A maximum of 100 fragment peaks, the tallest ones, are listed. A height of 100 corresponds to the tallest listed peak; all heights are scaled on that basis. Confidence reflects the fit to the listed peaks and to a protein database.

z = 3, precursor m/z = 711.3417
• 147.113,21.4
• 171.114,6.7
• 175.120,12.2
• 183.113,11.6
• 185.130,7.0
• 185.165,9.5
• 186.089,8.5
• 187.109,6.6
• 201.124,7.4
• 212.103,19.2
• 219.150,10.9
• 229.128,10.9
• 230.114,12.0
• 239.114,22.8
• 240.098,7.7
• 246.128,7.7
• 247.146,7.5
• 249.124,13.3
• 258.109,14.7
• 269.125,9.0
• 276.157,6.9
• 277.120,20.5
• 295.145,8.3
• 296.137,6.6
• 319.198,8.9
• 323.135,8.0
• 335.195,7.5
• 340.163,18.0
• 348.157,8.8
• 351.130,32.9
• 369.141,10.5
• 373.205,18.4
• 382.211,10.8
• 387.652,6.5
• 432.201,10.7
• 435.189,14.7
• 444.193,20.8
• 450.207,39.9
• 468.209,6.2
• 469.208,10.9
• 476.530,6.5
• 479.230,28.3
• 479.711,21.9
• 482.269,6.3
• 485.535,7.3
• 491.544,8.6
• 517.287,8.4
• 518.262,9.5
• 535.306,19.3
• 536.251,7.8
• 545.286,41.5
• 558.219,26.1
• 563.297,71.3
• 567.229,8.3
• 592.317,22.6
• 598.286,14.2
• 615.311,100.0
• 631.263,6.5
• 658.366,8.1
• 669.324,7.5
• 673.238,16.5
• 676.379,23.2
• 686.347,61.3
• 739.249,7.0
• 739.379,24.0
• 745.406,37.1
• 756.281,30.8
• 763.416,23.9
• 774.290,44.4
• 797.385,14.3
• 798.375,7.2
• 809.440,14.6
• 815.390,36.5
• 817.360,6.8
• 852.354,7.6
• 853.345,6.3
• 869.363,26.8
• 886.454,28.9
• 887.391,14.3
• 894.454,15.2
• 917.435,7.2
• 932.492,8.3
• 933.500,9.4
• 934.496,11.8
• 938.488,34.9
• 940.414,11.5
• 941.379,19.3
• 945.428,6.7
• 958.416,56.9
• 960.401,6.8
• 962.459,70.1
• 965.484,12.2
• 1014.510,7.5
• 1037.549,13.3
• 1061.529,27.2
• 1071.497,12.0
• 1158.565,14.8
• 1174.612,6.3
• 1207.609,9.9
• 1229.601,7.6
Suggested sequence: (cam)-AEDNADTLALVFEAPNQEK
Estimated confidence: 35%
Could also be: AE(cam)DNADTLALVFEAPNQEK 25%
The site of the modification is ambiguous.
Measured neutral mass: 2131.003 Da
Peak assignments (best match):
147.113,y1
230.114,a2
240.098,b2-18
258.109,b2
276.157,y2
340.163,internal PNQ
348.157,internal FEA
469.208,internal PNQE
518.262,y4
558.219,b5
598.286,y5-17
615.311,y5
669.324,y6-17
673.238,b6
686.347,y6
756.281,b7-18
774.290,b7
797.385,y7-18
815.390,y7
869.363,b8-18
941.379,b9-17
945.428,y8-17
958.416,b9
962.459,y8
1061.529,y9
1071.497,b10
1174.612,y10

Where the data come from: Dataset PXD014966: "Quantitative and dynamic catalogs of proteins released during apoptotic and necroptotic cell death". The sample was obtained from Homo sapiens. enzyme=trypsin. Fragmentation technique: HCD.